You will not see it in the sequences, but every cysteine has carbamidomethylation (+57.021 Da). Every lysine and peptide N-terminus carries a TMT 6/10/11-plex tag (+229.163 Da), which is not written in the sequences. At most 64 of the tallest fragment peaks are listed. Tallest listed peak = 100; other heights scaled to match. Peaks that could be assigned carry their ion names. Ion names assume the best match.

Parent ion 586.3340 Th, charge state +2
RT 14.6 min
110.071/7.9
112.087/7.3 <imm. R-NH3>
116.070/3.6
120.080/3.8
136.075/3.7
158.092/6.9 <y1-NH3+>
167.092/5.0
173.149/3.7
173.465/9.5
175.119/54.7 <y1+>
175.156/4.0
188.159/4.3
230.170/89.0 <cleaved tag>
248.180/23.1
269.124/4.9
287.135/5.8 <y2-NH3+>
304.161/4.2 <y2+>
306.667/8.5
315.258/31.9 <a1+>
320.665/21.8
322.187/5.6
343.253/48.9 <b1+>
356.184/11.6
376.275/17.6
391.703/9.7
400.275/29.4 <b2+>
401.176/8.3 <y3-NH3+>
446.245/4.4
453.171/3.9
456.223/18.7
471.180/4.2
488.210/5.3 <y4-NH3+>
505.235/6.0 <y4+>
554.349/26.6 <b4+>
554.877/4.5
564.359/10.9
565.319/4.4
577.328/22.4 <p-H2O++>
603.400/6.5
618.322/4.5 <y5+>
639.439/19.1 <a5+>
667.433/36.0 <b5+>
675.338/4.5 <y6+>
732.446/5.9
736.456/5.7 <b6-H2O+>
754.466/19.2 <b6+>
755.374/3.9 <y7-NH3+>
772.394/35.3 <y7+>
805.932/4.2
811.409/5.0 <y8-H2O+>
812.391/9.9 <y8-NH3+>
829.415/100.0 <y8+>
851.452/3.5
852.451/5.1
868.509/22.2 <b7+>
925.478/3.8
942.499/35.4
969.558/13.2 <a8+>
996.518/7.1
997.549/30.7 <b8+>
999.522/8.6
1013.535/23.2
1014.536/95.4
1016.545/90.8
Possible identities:
1. LGPGLSNER, 0.99
Modifications: only the fixed ones
Formula: C47[13C]4H87N14[15N]O16
Mass error: -2.2 ppm
Intensity explained: 57%
Cleavages seen: 8 of 8
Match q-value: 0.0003
Protein match: Uncharacterized protein (CTHT_0000170, G0RXS0)
Residues: 738-746
Neutral mass: 1170.653 Da
Stretches of unproven order: none

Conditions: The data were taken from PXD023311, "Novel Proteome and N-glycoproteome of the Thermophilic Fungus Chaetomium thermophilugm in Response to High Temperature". The sample originates from Thermochaetoides thermophila. Sample details: strain: CGMCC 3.17990; material: mycelium; medium: CCM medium; time: 3 days growth; temperature: 30, 50 and 55 °C mixed in one TMT set; fraction: 6. Cleavage enzyme: trypsin. Data were collected with HCD fragmentation on Q Exactive Plus.